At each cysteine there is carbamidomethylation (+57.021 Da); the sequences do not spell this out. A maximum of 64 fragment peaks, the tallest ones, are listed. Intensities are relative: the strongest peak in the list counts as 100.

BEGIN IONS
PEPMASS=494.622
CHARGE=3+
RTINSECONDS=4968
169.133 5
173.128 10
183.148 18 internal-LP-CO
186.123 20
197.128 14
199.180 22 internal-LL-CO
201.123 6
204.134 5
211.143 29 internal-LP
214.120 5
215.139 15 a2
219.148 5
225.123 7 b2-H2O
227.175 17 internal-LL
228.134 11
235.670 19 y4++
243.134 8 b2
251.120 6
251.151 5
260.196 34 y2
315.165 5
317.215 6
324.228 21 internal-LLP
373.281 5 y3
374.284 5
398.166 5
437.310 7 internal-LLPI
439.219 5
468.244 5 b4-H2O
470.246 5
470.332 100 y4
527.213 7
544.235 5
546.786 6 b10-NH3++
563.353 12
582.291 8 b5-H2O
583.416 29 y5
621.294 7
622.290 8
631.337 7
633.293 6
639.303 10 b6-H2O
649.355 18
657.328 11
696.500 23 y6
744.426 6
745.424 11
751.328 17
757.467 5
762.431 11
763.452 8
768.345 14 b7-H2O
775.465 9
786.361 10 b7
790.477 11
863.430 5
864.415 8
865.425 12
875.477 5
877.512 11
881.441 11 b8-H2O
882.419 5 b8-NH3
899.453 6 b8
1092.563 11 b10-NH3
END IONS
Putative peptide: ELKDNGELLPILK, high
Mods: none | Monoisotopic mass: 1480.8501 Da | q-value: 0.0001 | From protein: Glutaredoxin-3 (Glrx3, A0A8C2MFP7)

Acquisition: The sample is from Cricetulus griseus. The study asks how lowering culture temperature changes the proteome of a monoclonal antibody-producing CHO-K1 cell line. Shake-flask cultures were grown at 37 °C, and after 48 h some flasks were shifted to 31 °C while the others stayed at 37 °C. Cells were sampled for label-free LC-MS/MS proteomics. Experimental condition: strain: CHO-K1 (monoclonal antibody producing); material: cells; medium: SFM-II; treatment: temperature shift to 31 °C. Cleavage enzyme: trypsin. The spectra come from Orbitrap Eclipse, and fragmentation was by HCD.